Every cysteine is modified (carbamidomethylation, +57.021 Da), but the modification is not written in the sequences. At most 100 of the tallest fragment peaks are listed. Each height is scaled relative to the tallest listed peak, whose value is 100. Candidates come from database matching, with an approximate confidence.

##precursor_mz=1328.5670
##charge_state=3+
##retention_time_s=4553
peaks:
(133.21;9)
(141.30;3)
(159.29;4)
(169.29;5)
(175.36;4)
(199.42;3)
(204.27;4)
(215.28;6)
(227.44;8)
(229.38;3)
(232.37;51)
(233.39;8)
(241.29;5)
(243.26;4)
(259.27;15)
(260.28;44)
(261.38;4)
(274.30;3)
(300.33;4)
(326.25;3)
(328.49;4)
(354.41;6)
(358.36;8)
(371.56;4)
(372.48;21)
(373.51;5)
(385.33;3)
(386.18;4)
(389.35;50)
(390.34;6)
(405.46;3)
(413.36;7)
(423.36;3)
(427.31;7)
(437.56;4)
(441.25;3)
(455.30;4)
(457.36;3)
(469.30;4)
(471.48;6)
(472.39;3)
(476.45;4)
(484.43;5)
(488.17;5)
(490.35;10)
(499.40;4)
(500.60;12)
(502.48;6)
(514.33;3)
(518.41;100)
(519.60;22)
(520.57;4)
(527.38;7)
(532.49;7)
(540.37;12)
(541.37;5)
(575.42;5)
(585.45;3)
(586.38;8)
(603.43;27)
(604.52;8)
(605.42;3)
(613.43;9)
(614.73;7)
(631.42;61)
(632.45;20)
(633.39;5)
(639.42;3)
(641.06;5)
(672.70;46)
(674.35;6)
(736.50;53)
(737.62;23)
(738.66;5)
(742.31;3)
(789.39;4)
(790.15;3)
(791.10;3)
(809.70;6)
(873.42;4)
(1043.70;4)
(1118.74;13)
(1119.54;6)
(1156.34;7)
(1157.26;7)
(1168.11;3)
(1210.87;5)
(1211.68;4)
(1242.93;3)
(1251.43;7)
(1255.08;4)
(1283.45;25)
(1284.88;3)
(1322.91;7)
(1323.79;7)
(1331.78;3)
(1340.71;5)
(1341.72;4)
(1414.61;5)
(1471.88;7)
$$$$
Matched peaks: {"a(1)": 133.21, "imm. W": 159.29, "y(1)": 175.36, "a(2)": 232.37, "b(2)": 260.28, "b(3)": 389.35, "b(3) M+1": 390.34, "y(3)": 469.30, "a(4)": 490.35, "b(4)": 518.41, "b(4) M+1": 519.60, "y(4)": 540.37, "y(4) M+1": 541.37, "a(5)": 603.43, "b(5)-H2O": 613.43, "b(5)": 631.42, "b(5) M+1": 632.45, "y(5)": 639.42, "y(6)": 736.50, "y(6) M+1": 737.62, "y(29)³⁺": 1118.74, "y(23)²⁺": 1283.45, "y(24)²⁺": 1340.71}
Interpretation: CVEELPEWNFDGSSTFQSEGSN[+0.9840]SDMYLHPVAM[+15.9949]FR
Conf.: 40%
Lower-ranked matches: CVEELPEWNFDGSSTFQ[+0.9840]SEGSNSDMYLHPVAM[+15.9949]FR, 35%
Neutral mass: 3982.679 Da

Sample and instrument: organism=Mus musculus. Sample details: material: retina; genotype: RhoP23H/WT heterozygous; health: retinitis pigmentosa model (autosomal dominant). Proteolysis: trypsin. Data were collected with HCD fragmentation on Orbitrap Fusion Lumos. Fragment tolerance: 0.5 m/z.